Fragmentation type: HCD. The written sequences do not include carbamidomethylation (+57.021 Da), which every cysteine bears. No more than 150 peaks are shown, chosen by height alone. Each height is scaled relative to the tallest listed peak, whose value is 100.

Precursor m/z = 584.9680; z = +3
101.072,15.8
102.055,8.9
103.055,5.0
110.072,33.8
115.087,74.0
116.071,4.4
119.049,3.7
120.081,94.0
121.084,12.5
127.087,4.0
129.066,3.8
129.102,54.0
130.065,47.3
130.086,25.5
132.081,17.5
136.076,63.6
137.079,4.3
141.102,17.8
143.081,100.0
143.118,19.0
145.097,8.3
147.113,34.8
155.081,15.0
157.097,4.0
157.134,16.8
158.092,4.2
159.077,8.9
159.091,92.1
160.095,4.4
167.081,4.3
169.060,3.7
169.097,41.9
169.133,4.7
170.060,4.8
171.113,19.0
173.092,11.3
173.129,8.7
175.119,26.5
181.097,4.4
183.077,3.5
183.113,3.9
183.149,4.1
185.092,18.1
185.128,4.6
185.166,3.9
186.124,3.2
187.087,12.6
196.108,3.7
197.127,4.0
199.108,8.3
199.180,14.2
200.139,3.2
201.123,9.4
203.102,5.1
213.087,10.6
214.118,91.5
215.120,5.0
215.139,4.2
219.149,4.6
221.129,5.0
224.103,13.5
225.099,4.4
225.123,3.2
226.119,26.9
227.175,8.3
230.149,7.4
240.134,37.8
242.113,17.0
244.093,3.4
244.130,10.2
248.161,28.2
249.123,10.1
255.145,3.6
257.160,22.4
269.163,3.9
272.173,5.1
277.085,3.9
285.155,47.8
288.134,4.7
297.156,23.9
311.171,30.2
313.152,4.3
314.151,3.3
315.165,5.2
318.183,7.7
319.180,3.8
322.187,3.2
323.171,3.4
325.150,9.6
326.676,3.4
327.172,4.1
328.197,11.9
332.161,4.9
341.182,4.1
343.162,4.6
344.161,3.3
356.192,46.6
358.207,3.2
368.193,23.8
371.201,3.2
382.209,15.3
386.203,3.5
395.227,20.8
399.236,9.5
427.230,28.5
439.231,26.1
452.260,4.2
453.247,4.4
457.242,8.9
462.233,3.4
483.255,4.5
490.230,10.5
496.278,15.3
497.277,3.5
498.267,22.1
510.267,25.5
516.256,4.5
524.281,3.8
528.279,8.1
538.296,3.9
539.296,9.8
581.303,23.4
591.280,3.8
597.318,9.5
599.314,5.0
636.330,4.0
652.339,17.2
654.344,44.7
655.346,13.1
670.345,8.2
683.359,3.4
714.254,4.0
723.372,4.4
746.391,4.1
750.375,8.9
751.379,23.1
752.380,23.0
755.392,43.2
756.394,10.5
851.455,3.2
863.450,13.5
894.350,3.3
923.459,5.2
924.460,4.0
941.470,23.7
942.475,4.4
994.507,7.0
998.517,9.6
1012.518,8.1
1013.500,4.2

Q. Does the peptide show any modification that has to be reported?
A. No, none.

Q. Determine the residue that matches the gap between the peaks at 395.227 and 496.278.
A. The interval measures 101.051 and matches threonine (T), residue mass 101.048.

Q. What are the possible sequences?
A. AAAAAAAATAAWTGTTFTK (98%)

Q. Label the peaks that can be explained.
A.
- 147.113: y1
- 248.161: y2
- 395.227: y3
- 496.278: y4
- 597.318: y5
- 654.344: y6
- 755.392: y7
- 941.470: y8
- 1012.518: y9
- 143.081: b2
- 214.118: b3
- 285.155: b4
- 356.192: b5
- 427.230: b6
- 498.267: b7
- 670.345: b9
- 129.102: y1-H2O
- 130.086: y1-NH3
- 230.149: y2-H2O
- 116.071: y2-NH3++
- 636.330: y6-H2O
- 923.459: y8-H2O
- 462.233: y8-H2O++
- 994.507: y9-H2O
- 196.108: b3-H2O
- 652.339: b9-H2O
- 723.372: b10-H2O
- 115.087: a2
- 186.124: a3
- 257.160: a4
- 328.197: a5
- 399.236: a6
- 145.097: internal-AT-CO
- 155.081: internal-AT-H2O
- 159.077: internal-TG
- 173.092: internal-AT
- 185.092: internal-TT-H2O
- 203.102: internal-TT
- 221.129: internal-TF-CO
- 226.119: internal-AAT-H2O
- 244.130: internal-AAT
- 249.123: internal-TF
- 288.134: internal-WT
- 315.165: internal-AAAT
- 120.081: imm F
- 159.091: imm W
- 121.084: imm F 13C
- 160.095: imm W 13C
- 215.120: b3 13C
- 655.346: y6 13C
- 756.394: y7 13C
- 924.460: y8-H2O 13C
- 942.475: y8 13C

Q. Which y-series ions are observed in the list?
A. y1, y2, y3, y4, y5, y6, y7, y8 and y9.